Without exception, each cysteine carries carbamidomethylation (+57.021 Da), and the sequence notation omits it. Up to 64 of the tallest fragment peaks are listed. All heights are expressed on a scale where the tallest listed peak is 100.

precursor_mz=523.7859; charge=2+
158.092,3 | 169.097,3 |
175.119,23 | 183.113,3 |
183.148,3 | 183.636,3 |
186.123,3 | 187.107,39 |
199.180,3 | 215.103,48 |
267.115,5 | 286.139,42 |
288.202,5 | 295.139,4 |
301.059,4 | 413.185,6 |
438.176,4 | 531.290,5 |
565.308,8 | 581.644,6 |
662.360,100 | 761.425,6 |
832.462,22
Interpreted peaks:
158.092	y1-NH3
175.119	y1
187.107	a2
215.103	b2
288.202	y2
662.360	y5
832.462	y7
Suggested sequence: DVLGM[Oxidation]QVLR (confidence 98%)
PTMs: oxidation on M5 | Molecular formula: C44H79N13O14S | Calculated mass: 1045.5590 Da | Share of listed intensity explained: 69% | Backbone bonds with an ion: 4 of 8 | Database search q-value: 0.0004 | Protein match: Glyoxalase domain-containing protein 4 (Glod4, Q9CPV4) | Residues: 25-33 | Protein's organism: Mus musculus | Precursor neutral mass: 1045.557 Da

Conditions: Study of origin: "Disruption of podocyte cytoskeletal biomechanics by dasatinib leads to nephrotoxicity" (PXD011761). The sample analysed here came from Mus musculus. Conditions of this sample: strain: conditionally immortalized mouse podocyte line; material: differentiated podocytes (cultured cells); treatment: dasatinib; dose: 2 µM; time: 1 h treatment; extract: phosphotyrosine immunoprecipitation, in-gel trypsin digest. The enzyme used for digestion was trypsin. Spectra from Q Exactive.